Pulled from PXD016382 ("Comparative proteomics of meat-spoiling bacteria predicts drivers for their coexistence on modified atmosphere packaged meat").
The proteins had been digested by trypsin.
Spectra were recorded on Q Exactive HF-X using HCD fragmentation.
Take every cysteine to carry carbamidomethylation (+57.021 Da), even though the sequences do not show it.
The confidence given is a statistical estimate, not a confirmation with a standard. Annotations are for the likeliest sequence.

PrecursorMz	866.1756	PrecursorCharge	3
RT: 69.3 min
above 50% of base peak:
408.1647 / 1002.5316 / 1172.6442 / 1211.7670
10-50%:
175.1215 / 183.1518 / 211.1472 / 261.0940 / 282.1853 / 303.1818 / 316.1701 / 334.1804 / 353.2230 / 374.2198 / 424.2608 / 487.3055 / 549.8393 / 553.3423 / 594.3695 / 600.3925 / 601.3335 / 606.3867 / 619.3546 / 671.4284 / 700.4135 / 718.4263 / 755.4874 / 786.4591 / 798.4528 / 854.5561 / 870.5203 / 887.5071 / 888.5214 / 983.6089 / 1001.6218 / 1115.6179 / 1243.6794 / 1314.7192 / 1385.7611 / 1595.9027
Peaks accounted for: y1 175.12 | y3 303.18 | y4 374.22 | y5 487.31 | y6 600.39 | y7 671.43 | y8 786.46 | y9 887.51 | y10 1002.53 | y11 1115.62 | y12 1172.64 | y13 1243.68 | y14 1314.72 | y15 1385.76 | y17 1595.90 | y17++ 798.45 | b3 334.18 | b6 619.35 | b7 718.43 | b10 1001.62 | b12 1211.77 | b3-H2O 316.17 | b7-H2O 700.41 | b9-H2O 870.52 | b10-H2O 983.61 | int. LP-CO 183.15 | int. LP 211.15 | int. PIA 282.19 | int. PIAA 353.22 | int. PIAAA 424.26
Putative peptide: FSVLTAVGLLPIAAAGIDTDAILAGAR
Estimated confidence: 0.99
Modifications: none
Formula: C118H198N30O35
Precursor mass error: +15.9 ppm
Matched intensity: 81%
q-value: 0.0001
Protein's organism: Brochothrix thermosphacta
Neutral mass: 2595.505 Da
Residues whose order the peaks leave open: F1-V3, L4-A6, G8-L10, P11-I12, G25-A26